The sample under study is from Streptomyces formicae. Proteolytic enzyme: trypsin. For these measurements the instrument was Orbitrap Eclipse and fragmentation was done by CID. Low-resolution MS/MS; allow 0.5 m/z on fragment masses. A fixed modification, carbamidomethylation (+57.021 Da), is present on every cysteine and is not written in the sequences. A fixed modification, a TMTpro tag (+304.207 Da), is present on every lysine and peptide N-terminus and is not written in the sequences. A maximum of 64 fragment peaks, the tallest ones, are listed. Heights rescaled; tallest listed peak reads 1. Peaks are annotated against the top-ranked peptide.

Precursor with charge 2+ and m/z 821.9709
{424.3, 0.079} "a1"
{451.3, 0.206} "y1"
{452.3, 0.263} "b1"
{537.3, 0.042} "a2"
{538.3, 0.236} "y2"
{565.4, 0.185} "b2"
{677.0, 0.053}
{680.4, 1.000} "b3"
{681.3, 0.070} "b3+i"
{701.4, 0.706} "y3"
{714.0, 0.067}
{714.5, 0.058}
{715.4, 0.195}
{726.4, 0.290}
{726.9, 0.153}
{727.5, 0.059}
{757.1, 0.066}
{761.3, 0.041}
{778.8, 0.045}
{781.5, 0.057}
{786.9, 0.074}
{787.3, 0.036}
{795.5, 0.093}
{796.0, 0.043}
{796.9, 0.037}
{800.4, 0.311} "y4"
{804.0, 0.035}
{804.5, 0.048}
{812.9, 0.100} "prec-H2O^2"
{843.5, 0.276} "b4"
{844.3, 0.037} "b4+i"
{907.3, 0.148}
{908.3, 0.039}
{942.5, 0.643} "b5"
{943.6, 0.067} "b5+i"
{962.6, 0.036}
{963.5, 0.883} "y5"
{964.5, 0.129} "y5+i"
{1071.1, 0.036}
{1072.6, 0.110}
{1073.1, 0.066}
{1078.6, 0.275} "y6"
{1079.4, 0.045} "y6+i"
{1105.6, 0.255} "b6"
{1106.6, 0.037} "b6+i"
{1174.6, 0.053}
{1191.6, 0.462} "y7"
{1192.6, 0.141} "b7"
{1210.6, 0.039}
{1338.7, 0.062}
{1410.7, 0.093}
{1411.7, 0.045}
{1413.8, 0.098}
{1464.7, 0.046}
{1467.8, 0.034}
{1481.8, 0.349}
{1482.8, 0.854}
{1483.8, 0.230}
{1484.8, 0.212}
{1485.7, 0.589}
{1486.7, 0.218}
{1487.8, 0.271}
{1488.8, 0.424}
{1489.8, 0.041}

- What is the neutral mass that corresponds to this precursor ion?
  It is 1641.927 Da, since (m/z − 1.00728) × 2 gives that value.

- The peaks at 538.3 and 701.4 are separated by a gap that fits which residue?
  Between the peaks lies a gap of 163.1, matching tyrosine (Y), for which the residue mass is 163.1.

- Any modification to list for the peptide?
  No, there is none to report.

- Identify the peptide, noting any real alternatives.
  FLDYVYSK (confident)

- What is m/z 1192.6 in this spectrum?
  Identity of m/z 1192.6: b7 - the first 7 residues (FLDYVYS), charge 1+.

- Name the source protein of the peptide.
  Putative secreted solute-binding protein (KY5_3679c, A0A291QB37), residues 327 to 334.

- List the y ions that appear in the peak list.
  y1, y2, y3, y4, y5, y6 and y7.

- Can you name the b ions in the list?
  b1, b2, b3, b4, b5, b6 and b7.